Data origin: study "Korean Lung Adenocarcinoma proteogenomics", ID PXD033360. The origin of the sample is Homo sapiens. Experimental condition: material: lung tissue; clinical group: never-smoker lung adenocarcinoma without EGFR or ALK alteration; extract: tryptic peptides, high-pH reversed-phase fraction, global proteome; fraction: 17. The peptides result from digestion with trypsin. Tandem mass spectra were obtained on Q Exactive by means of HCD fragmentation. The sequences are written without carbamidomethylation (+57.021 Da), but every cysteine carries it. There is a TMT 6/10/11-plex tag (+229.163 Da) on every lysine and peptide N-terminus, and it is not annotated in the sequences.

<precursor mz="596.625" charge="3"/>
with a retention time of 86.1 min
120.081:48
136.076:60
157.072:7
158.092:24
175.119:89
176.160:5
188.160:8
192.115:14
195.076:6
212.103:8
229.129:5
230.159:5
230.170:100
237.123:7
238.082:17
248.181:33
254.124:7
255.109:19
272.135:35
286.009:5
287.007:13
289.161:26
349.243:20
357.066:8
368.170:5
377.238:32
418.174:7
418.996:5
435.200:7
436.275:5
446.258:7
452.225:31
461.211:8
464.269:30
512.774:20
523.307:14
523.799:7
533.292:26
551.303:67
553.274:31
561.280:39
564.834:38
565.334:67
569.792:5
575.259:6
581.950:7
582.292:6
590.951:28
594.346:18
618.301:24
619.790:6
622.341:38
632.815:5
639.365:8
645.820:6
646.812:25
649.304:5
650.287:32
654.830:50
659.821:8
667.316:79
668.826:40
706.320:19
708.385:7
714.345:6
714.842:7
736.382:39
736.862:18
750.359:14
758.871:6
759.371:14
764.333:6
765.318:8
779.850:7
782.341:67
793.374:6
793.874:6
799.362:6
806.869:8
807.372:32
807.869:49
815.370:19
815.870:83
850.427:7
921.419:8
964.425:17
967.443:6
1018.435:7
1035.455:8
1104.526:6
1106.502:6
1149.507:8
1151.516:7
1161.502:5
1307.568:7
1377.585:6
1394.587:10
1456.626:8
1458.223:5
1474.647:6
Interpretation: FSSANNRDNTYNR
Reliability: almost certain, 99%
Theoretical neutral mass: 1786.8550 Da; Cleavages seen: 12 of 12; Taxon: Homo sapiens; Cleavage: one end was not made by the enzyme
Explained peaks: 230.170 intact tag, 175.119 y1, 667.316 y5, 782.341 y6, 551.303 b3, 136.076 imm(Y), 807.869 b12^2+i, 120.081 imm(F), 668.826 b10^2, 736.382 b5, 561.280 b8^2, 622.341 b4, 272.135 y2-17, 377.238 b1, 807.372 b12^2, 650.287 y5-17, 452.225 y3, 553.274 y4, 464.269 b2, 590.951 precursor-17^3, 533.292 b3-18, 289.161 y2, 158.092 y1-17, 618.301 b9^2, 349.243 a1, 706.320 y12^2, 594.346 a4, 750.359 b11^2, 523.307 a3, 659.821 b10-18^2, 1149.507 y9-17, 1035.455 y8-17, 921.419 y7-17, 765.318 y6-17, 461.211 y7-17^2, 1307.568 y11-17, 850.427 b6, 435.200 y3-17, 708.385 a5, 446.258 b2-18, 764.333 y6-18, 1104.526 b8-17, 575.259 y9-17^2, 436.275 a2, 649.304 y5-18